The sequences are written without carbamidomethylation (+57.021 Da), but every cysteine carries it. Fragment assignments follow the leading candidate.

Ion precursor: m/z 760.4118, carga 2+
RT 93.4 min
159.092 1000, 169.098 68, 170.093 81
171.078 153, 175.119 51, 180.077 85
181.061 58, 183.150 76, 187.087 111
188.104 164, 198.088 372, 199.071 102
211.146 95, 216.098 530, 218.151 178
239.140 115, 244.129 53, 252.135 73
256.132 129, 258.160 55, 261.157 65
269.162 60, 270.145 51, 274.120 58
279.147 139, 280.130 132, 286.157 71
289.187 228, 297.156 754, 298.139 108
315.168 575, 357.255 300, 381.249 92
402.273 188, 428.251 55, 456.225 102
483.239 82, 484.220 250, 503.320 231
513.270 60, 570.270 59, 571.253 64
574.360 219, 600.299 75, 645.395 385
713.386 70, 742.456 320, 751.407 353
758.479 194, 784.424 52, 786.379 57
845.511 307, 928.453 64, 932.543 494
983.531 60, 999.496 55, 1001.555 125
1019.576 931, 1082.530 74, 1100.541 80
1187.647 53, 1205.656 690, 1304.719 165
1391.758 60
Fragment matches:
159.092 → Imm-W
1019.576 → y11
297.156 → b3-H2O
1205.656 → y12
315.168 → b3
216.098 → b2
932.543 → y10
645.395 → y7
198.088 → b2-H2O
751.407 → precursor-H2O^2+
845.511 → y9
484.220 → b4-NH3
503.320 → y5
289.187 → y3
574.360 → y6
758.479 → y8
402.273 → y4
218.151 → y2
1304.719 → y13
188.104 → a2
298.139 → b3-NH3
199.071 → b2-NH3
483.239 → b4-H2O
1100.541 → b11-H2O
286.157 → internal-VW
928.453 → b9-H2O
571.253 → b5-NH3
1391.758 → y14
570.270 → b5-H2O
274.120 → internal-WS
258.160 → internal-VW-CO
999.496 → b10-H2O
244.129 → internal-AAT
1187.647 → y12-H2O
Call: QSVWSSSIAATLAAK (0.99)
Modified residues: none; Chemical formula: C67H110N18O22; Mass error: +3.2 ppm; Explained intensity: 75%; Cleavages seen: 13 of 14; From protein: Dihydropteridine reductase (101742526, A0A8R2M6A5); Species: Bombyx mori; Residues the ladder does not order: A14-K15

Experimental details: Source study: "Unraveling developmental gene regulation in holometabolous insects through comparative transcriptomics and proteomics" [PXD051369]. The sample analysed here came from Bombyx mori. Experimental condition: material: whole animal; time: pupa, day 3 post-pupation; stage: pupa. Cleaved with trypsin. Spectra were recorded on Orbitrap Exploris 480 using HCD fragmentation.